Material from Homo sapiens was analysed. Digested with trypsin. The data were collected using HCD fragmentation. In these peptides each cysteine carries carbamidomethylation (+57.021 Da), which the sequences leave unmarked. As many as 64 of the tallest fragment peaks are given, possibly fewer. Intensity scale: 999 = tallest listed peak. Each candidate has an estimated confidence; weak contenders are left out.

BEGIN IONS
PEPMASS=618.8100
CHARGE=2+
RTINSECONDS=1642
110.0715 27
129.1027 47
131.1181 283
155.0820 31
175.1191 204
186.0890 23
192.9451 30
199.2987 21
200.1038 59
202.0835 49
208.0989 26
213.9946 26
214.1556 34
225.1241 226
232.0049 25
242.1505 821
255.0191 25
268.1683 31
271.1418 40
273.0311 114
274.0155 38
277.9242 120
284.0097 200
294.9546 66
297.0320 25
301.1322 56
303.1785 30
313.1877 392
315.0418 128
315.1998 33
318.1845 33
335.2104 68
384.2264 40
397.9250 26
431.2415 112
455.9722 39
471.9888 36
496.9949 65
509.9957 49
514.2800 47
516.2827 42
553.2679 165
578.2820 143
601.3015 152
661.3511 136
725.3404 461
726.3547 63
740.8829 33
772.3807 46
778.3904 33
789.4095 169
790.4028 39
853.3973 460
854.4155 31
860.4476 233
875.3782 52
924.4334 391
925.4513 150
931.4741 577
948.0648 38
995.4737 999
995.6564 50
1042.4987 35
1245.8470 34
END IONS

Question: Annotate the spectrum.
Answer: 175.1191: y1 +R, 303.1785: y2 +Q, 431.2415: y3 +Q, 725.3404: y5 +FM[+15.9949], 853.3973: y6 +Q, 924.4334: y7 +A, 995.4737: y8 +A, 242.1505: b2 +LQ, 313.1877: b3 +A, 384.2264: b4 +A, 931.4741: y8-CH4SO, 225.1241: b2-NH3, 214.1556: a2, 200.1038: internal QA, 271.1418: internal QAA

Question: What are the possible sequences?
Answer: LQAAQFM[+15.9949]QQR
Confidence: 0.90
Alternatives: -